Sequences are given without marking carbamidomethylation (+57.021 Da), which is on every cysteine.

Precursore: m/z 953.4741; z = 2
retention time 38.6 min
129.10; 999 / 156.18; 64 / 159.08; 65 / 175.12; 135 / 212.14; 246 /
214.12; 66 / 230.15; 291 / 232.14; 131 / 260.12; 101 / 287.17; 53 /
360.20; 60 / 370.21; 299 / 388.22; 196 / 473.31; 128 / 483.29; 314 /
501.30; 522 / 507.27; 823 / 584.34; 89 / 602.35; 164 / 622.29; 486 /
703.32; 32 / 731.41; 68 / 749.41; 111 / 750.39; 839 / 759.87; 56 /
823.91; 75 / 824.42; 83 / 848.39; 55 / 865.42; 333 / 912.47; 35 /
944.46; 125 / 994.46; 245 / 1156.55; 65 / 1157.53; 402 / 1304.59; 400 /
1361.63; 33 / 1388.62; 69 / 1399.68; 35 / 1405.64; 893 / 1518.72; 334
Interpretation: TGTKITFYEDKN(+0.98)FQGR 0.99
Calculated monoisotopic mass: 1904.9268 Da; Error: +3.6 ppm; Explained intensity: 88%; Cleavages seen: 14 of 15; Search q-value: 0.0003; Protein's organism: Homo sapiens; Measured neutral mass: 1904.934 Da
Peaks accounted for:
b2	159.08
y1	175.12
internal TK-H2O	212.14
internal TK	230.15
y2	232.14
b3	260.12
internal GTK	287.17
y3	360.20
b4-H2O	370.21
b4	388.22
a5	473.31
b5-H2O	483.29
b5	501.30
y4	507.27
b6-H2O	584.34
b6	602.35
y5	622.29
y11(2+)	703.32
b7-H2O	731.41
b7	749.41
y6	750.39
y12(2+)	759.87
y13(2+)	823.91
y13(2+) M+1	824.42
y7-NH3	848.39
y7	865.42
b8	912.47
prec-H2O(2+)	944.46
y8	994.46
b10	1156.55
y9	1157.53
y10	1304.59
y11-NH3	1388.62
b12	1399.68
y11	1405.64
y12	1518.72

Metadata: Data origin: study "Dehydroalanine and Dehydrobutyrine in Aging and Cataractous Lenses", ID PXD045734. Species of origin: Homo sapiens. Experimental condition: material: lens fiber cells; extract: urea-insoluble fraction; lens region: outer nucleus. Enzyme: trypsin. Fragmentation by HCD; spectra measured on Q Exactive.